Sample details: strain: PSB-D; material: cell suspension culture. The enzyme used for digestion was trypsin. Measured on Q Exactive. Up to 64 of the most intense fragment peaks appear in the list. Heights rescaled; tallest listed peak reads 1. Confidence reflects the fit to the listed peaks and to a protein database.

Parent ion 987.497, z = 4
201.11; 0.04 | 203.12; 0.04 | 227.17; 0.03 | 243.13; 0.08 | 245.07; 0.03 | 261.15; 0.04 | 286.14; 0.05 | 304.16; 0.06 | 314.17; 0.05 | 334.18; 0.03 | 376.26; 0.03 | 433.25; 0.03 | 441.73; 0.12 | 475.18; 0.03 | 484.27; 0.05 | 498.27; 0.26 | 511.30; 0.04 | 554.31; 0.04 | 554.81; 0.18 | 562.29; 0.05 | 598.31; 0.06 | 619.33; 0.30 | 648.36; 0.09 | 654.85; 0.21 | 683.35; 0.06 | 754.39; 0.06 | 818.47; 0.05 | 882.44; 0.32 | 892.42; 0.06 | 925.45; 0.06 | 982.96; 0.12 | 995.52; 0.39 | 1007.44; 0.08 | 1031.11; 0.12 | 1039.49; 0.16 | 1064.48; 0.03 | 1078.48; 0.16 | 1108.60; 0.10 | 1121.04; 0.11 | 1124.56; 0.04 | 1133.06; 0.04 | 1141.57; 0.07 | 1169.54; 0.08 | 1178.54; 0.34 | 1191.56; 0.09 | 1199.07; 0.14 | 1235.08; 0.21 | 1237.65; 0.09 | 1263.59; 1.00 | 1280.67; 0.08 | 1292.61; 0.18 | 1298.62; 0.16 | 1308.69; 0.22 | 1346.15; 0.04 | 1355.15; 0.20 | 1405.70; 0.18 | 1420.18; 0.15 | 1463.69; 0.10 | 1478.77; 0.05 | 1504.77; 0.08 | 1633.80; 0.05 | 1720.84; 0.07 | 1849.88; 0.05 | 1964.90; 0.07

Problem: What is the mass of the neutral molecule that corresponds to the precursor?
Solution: Evaluating 4 × (m/z − 1.00728) gives 3945.959 Da.

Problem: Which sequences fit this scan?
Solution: IGHFVEAQILEAIGIDYIDESEVLTLADEDHHINK - very strong, 99%

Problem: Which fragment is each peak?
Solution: 227.17 internal IL, 243.13 internal LE, 245.07 internal DE, 261.15 y2, 286.14 internal GID, 314.17 internal LEA, 441.73 b8++, 484.27 internal QILE, 498.27 b9++, 511.30 y4, 554.31 b5, 554.81 b10++, 619.33 b11++, 648.36 y5, 654.85 b12++, 683.35 b6, 754.39 b7, 882.44 b8, 892.42 y7, 925.45 y16++, 982.96 y17++, 995.52 b9, 1007.44 y8, 1039.49 y18++, 1078.48 y9, 1108.60 b10, 1121.04 y19++, 1169.54 y20-H2O++, 1178.54 y20++, 1191.56 y10, 1235.08 y21++, 1237.65 b11, 1263.59 y22++, 1292.61 y11, 1308.69 b12, 1405.70 y12, 1420.18 y25++, 1478.77 b14, 1504.77 y13, 1633.80 y14, 1720.84 y15, 1849.88 y16, 1964.90 y17

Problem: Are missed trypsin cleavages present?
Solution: No missed sites.

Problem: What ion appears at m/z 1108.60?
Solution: That peak, m/z 1108.60, is b10: the first 10 residues (IGHFVEAQIL), charge 1+.

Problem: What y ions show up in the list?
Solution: y2, y4, y5, y7, y8, y9, y10, y11, y12, y13, y14, y15, y16, y17, y18, y19, y20, y21, y22 and y25.

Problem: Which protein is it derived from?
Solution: Pyridoxal 5'-phosphate synthase subunit PDX1.3 (PDX13, Q8L940), residues 100 to 134 (not unique: other genes encoding it, 1).